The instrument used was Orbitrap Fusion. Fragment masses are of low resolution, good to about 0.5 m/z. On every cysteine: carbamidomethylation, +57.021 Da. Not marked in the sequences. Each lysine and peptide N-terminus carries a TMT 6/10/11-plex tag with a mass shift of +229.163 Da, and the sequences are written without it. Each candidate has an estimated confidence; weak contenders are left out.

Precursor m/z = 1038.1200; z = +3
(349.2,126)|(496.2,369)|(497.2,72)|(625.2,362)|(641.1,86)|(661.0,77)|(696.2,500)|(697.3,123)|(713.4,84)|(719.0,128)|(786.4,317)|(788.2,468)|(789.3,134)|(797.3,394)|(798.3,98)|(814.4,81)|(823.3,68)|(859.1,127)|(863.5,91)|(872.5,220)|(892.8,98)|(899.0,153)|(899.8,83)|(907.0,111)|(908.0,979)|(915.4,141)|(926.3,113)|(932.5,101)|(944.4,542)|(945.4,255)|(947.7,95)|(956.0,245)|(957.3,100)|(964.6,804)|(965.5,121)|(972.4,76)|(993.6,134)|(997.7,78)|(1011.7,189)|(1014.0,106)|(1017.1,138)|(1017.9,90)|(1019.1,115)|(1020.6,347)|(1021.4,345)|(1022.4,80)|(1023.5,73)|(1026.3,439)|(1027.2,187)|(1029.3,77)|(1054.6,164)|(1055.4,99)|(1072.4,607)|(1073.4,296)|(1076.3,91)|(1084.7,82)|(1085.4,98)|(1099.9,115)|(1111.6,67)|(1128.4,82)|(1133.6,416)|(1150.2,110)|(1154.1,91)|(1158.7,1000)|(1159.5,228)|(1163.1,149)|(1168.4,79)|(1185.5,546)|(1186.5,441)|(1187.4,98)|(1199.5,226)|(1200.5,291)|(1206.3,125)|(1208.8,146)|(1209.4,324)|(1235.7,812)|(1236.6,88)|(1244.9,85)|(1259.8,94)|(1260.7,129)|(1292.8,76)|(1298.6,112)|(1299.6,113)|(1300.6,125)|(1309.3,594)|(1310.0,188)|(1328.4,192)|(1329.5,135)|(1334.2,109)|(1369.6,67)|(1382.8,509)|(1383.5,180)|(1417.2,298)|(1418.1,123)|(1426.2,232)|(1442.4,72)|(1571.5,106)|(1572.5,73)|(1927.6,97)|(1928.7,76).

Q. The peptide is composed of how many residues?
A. 25 residues in total.

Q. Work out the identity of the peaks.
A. 349.2 [y3], 496.2 [y4], 625.2 [y5], 696.2 [y6], 797.3 [y7], 944.4 [y8], 1072.4 [y9], 1185.5 [y10], 1298.6 [y11], 1369.6 [y12], 892.8 [y16++], 957.3 [y17++], 1163.1 [y21++], 788.2 [b4], 1128.4 [b7], 1199.5 [b8], 1328.4 [b9], 1442.4 [b10], 1571.5 [b11], 786.4 [b11++], 872.5 [b13++], 908.0 [b14++], 1927.6 [b15], 964.6 [b15++], 1020.6 [b16++], 1085.4 [b17++], 1158.7 [b18++], 1209.4 [b19++], 1244.9 [b20++], 1309.3 [b21++], 1382.8 [b22++], 1426.2 [b23++], 1168.4 [y10-NH3], 1154.1 [y21-H2O++], 823.3 [b13-H3PO4++], 859.1 [b14-H3PO4++], 899.0 [b14-H2O++], 915.4 [b15-H3PO4++], 972.4 [b16-H3PO4++], 1235.7 [b20-H2O++], 1417.2 [b23-H2O++], 497.2 [y4 13C], 697.3 [y6 13C], 789.3 [b4 13C], 798.3 [y7 13C], 945.4 [y8 13C], 1073.4 [y9 13C], 1186.5 [y10 13C], 1299.6 [y11 13C], 1329.5 [b9 13C], 1572.5 [b11 13C], 1928.7 [b15 13C]

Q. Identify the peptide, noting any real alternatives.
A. S[+79.9663]PM[+15.9949]M[+15.9949]PENAENEGDALLQFTAEFSSR
Confidence: 0.99

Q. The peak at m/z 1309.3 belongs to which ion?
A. m/z 1309.3 is b21++: the first 21 residues (SPMMPENAENEGDALLQFTAE), charge 2+.

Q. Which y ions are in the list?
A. y3, y4, y5, y6, y7, y8, y9, y10, y11, y12, y16, y17 and y21.